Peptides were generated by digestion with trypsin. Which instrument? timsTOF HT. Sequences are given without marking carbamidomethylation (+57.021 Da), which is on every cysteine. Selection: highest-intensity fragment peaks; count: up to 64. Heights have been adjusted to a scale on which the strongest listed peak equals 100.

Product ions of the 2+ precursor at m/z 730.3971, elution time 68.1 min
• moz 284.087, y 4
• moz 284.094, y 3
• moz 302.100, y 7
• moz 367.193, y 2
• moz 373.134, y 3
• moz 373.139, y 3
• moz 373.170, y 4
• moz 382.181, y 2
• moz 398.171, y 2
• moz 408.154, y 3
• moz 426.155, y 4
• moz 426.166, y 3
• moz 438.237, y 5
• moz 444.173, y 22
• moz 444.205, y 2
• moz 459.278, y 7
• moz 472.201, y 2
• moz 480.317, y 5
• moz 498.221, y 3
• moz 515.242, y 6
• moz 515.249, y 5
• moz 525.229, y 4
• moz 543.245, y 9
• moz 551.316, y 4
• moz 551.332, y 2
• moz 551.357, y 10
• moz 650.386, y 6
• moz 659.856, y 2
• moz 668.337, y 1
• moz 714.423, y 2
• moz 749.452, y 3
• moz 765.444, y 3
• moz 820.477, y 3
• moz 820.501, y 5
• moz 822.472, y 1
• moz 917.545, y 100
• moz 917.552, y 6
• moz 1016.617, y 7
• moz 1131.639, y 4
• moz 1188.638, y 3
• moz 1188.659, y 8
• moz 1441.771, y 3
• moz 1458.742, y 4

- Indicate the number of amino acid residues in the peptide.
  15 amino acid residues.

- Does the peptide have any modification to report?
  No reportable modification.

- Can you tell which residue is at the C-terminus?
  It is lysine (K).

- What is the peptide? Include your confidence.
  AAEGDVPAVVLAYGK, 99%

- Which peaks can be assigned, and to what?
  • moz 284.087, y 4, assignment int EGD-H2O
• moz 284.094, y 3, assignment none
• moz 302.100, y 7, assignment int EGD
• moz 367.193, y 2, assignment y3
• moz 373.134, y 3, assignment int AEGD
• moz 373.139, y 3, assignment none
• moz 373.170, y 4, assignment none
• moz 382.181, y 2, assignment none
• moz 398.171, y 2, assignment none
• moz 408.154, y 3, assignment none
• moz 426.155, y 4, assignment none
• moz 426.166, y 3, assignment b5-H2O
• moz 438.237, y 5, assignment y4
• moz 444.173, y 22, assignment b5
• moz 444.205, y 2, assignment none
• moz 459.278, y 7, assignment y9++
• moz 472.201, y 2, assignment none
• moz 480.317, y 5, assignment int PAVVL
• moz 498.221, y 3, assignment none
• moz 515.242, y 6, assignment none
• moz 515.249, y 5, assignment a6
• moz 525.229, y 4, assignment b6-H2O
• moz 543.245, y 9, assignment b6
• moz 551.316, y 4, assignment y5
• moz 551.332, y 2, assignment none
• moz 551.357, y 10, assignment int PAVVLA
• moz 650.386, y 6, assignment y6
• moz 659.856, y 2, assignment none
• moz 668.337, y 1, assignment none
• moz 714.423, y 2, assignment none
• moz 749.452, y 3, assignment y7
• moz 765.444, y 3, assignment none
• moz 820.477, y 3, assignment none
• moz 820.501, y 5, assignment y8
• moz 822.472, y 1, assignment none
• moz 917.545, y 100, assignment y9
• moz 917.552, y 6, assignment none
• moz 1016.617, y 7, assignment y10
• moz 1131.639, y 4, assignment y11
• moz 1188.638, y 3, assignment none
• moz 1188.659, y 8, assignment y12
• moz 1441.771, y 3, assignment none
• moz 1458.742, y 4, assignment none

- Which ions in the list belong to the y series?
  y3, y4, y5, y6, y7, y8, y9, y10, y11 and y12.

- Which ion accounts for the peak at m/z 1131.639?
  For m/z 1131.639, the assignment is y11: the last 11 residues (DVPAVVLAYGK), charge 1+.